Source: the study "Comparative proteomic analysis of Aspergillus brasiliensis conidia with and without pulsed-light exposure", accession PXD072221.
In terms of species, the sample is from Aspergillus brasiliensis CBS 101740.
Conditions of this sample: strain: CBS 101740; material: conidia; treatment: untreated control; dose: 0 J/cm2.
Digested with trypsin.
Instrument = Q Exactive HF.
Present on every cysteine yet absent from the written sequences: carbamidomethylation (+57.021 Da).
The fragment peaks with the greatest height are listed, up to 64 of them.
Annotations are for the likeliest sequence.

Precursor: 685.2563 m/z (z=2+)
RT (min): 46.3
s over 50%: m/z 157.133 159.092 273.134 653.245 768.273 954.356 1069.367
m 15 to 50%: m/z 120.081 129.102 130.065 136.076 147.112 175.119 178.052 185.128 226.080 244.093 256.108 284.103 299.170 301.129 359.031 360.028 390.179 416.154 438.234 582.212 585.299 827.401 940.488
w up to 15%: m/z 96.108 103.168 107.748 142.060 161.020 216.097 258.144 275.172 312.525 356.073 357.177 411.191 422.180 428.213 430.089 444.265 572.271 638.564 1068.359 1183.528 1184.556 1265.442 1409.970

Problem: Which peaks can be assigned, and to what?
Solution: Imm-W (159.092), y1 (175.119), a2 (273.134), b2-17 (284.103), b2 (301.129), b3 (416.154), y3 (422.180), y4 (582.212), y5 (653.245), y6 (768.273), y7 (954.356), y8 (1069.367)

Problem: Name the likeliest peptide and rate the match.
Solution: NWDWDACSCR (confident)
Another precursor seems to contribute: ALNEINQFYQK, charge 2, m/z 684.35; its peaks: y1 (147.112), b2 (185.128), y2 (275.172), b3 (299.170), b4 (428.213), y3 (438.234), y4 (585.299), y6 (827.401), y7 (940.488)